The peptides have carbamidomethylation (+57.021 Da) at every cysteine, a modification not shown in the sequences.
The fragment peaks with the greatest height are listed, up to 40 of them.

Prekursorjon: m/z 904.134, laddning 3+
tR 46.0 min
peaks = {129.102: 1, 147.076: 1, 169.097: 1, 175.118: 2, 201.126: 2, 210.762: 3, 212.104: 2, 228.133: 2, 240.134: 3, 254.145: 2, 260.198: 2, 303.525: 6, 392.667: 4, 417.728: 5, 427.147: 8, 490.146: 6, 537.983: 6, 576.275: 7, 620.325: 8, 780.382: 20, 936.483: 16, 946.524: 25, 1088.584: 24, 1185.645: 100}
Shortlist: {"TVHSGNALVGTAAMGASPAAGAVVSSADLK": 0.60}
Assignments: 1185.645 is y13, 946.524 is y10, 1088.584 is y12, 936.483 is b10, 620.325 is y6, 240.134 is PAA internal, 228.133 is GAV internal, 260.198 is y2, 201.126 is b2, 169.097 is PA internal, 129.102 is y1-18

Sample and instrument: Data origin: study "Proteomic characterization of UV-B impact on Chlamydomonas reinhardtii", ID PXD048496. Organism of origin: Chlamydomonas reinhardtii. Recorded for this sample: material: cells, membrane-enriched pellet; treatment: control (UV-B blocked); time: 16 h; medium: High Salt Medium. Proteins were subjected to digestion with trypsin. Note that the instrument was Q Exactive HF.